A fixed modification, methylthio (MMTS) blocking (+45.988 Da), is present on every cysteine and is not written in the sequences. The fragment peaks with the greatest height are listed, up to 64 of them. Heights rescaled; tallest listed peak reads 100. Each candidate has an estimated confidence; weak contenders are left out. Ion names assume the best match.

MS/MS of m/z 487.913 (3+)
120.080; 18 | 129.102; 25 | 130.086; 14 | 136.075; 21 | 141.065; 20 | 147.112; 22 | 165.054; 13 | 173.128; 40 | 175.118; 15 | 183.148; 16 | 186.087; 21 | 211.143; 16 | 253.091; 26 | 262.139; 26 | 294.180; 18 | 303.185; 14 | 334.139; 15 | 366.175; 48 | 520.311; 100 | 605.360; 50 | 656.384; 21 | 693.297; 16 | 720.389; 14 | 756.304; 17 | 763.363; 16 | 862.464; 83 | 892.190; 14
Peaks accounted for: 147.11 y1, 294.18 y2, 605.36 y5, 303.19 y5 2+, 253.09 b2, 366.18 b3, 756.30 b7, 129.10 y1-H2O, 130.09 y1-NH3, 120.08 imm(F)
Sequences that fit:
1. DHITSDSTPLTFK (0.99)
PTMs: none; Theoretical neutral mass: 1460.7147 Da; Share of listed intensity explained: 35%; Bond coverage: 6 of 12; Protein: Nucleoporin NUP159 (NUP159, P40477); Residues the ladder does not order: D1-H2, T4-S7, P9-T11

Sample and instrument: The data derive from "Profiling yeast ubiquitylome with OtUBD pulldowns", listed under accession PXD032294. Derived from Saccharomyces cerevisiae. The study tests an affinity resin built from a high-affinity ubiquitin-binding domain (OtUBD) for enriching ubiquitylated proteins from budding yeast lysates. One experiment compares OtUBD resin with a control resin under native and denaturing lysis. A second compares OtUBD-enriched ubiquitylomes of wild-type yeast with E3 ligase deletion strains (bre1Δ, pib1Δ) by label-free quantitation. Conditions of this sample: material: whole cell lysate, affinity pulldown eluate; medium: YPD; time: mid-exponential phase. The digest was prepared with trypsin. These spectra were measured on Q Exactive.